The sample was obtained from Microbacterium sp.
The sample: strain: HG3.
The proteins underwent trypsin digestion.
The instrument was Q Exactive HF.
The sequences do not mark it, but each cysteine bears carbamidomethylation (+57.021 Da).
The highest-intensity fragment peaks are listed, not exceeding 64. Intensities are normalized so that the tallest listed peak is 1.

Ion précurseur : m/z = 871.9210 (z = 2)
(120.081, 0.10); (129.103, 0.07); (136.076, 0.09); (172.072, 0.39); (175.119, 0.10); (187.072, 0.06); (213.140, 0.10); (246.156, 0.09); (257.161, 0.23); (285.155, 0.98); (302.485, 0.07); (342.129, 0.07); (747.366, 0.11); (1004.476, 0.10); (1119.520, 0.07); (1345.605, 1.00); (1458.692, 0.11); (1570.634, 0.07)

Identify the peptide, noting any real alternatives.
NGILPEDWASAVDEAR (prob. 99%)

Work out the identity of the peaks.
172.07 b2 | 175.12 y1 | 246.16 y2 | 257.16 a3 | 285.16 b3 | 342.13 internal PED | 747.37 y7 | 1004.48 y9 | 1119.52 y10 | 1345.61 y12 | 1458.69 y13

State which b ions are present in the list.
b2 and b3.